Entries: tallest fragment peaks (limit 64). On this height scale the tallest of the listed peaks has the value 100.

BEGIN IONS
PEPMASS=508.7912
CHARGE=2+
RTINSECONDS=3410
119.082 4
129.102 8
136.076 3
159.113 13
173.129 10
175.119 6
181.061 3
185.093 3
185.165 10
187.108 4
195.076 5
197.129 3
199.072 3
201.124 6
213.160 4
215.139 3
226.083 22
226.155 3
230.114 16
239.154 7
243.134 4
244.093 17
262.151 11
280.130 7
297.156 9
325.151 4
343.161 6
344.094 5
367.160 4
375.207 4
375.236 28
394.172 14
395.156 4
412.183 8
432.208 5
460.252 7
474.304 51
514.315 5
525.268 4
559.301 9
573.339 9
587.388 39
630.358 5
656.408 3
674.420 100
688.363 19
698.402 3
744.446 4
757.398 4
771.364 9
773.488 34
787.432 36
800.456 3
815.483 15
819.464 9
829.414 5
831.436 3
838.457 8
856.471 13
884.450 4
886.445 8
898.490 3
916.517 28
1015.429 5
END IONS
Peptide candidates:
1. ENVSLVISR: almost certain
PTMs: none
Formula: C43H77N13O15
Calculated monoisotopic mass: 1015.5662 Da
Matched intensity: 53%
Bonds covered: 7 of 8
Organism: Homo sapiens
Interpreted peaks: [(159.113, "internal VS-CO"), (173.129, "internal SL-CO"), (175.119, "y(1)"), (185.165, "internal LV-CO"), (187.108, "internal VS"), (201.124, "internal SL"), (213.160, "internal LV"), (226.083, "b(2)-H2O"), (244.093, "b(2)"), (262.151, "y(2)"), (325.151, "b(3)-H2O"), (343.161, "b(3)"), (375.236, "y(3)"), (412.183, "b(4)-H2O"), (474.304, "y(4)"), (525.268, "b(5)-H2O"), (587.388, "y(5)"), (656.408, "y(6)-H2O"), (674.420, "y(6)"), (773.488, "y(7)")]

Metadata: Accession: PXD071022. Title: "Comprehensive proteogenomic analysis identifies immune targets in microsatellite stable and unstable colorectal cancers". Taxon: Homo sapiens. Sample details: material: primary tumor tissue (colon); clinical group: colorectal adenocarcinoma; extract: HLA class I peptides (W6/32 immunoprecipitation). These peptides were analyzed without prior protease digestion. The measurements were made on Orbitrap Ascend.